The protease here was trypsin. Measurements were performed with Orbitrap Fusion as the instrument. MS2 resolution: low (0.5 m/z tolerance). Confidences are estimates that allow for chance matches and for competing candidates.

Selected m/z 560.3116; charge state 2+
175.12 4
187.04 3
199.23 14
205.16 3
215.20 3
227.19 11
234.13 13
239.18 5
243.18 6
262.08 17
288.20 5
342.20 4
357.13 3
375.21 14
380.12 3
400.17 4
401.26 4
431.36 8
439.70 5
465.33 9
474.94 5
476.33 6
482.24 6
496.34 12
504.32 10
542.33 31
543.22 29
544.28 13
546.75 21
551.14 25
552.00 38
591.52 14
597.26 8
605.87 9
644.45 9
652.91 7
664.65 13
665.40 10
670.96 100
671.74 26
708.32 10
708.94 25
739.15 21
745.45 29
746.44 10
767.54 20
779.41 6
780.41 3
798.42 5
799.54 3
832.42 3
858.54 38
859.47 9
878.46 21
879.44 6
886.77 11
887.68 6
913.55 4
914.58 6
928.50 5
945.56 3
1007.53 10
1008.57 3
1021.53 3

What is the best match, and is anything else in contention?
NFLTNELIR 99%

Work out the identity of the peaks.
y1	175.12
a2	234.13
b2	262.08
y2	288.20
b3-H2O	357.13
b3	375.21
b4	476.33
prec-H2O(2+)	551.14
y5	644.45
y6	745.45
y6 isotope	746.44
b7	832.42
y7	858.54
y7 isotope	859.47
b8-NH3	928.50
b8	945.56

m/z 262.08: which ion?
Ion: b2. m/z: 262.08. Corresponds to the first 2 residues (NF), charge 1+.

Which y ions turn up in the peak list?
y1, y2, y5, y6 and y7.